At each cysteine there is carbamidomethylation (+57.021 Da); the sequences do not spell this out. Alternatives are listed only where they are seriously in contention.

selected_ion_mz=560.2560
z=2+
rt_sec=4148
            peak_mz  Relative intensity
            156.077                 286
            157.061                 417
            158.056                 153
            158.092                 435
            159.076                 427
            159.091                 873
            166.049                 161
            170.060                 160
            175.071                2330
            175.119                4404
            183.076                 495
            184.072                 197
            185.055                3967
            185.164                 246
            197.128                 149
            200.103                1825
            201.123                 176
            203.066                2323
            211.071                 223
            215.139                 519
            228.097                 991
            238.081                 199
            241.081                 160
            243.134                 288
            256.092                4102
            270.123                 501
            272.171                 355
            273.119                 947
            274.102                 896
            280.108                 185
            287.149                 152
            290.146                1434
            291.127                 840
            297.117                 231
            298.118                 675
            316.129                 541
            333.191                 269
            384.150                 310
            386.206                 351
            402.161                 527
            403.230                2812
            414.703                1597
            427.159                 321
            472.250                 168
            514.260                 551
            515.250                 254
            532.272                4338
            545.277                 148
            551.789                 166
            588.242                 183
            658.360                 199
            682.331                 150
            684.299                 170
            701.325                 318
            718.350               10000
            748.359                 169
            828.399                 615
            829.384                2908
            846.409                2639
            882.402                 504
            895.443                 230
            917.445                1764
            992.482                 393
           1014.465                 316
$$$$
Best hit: DSAQWELDR 0.99
Elemental formula: C47H70N14O18
Error: -1.6 ppm
Observed mass: 1118.497 Da
Explained peaks:
| m/z | ion |
|---|---|
| 158.092 | y1-NH3+ |
| 159.076 | internal-SA |
| 159.091 | immonium W |
| 175.071 | a2+ |
| 175.119 | y1+ |
| 185.055 | b2-H2O+ |
| 200.103 | internal-AQ |
| 203.066 | b2+ |
| 215.139 | internal-EL-CO |
| 243.134 | internal-EL |
| 256.092 | b3-H2O+ |
| 273.119 | y2-NH3+ |
| 274.102 | b3+ |
| 290.146 | y2+ |
| 298.118 | internal-WE-H2O |
| 316.129 | internal-WE |
| 384.150 | b4-H2O+ |
| 386.206 | y3-NH3+ |
| 402.161 | b4+ |
| 403.230 | y3+ |
| 414.703 | y6-H2O++ |
| 514.260 | y4-H2O+ |
| 515.250 | y4-NH3+ |
| 532.272 | y4+ |
| 588.242 | b5+ |
| 701.325 | y5-NH3+ |
| 718.350 | y5+ |
| 828.399 | y6-H2O+ |
| 829.384 | y6-NH3+ |
| 846.409 | y6+ |
| 917.445 | y7+ |

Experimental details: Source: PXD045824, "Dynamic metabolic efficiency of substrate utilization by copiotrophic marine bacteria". Species listed for the study: Alteromonas macleodii and Ruegeria pomeroyi DSS-3. Sample details: strain: DSS-3; material: cells; medium: acetate. Protease: trypsin. The mass spectrometer was Orbitrap Fusion.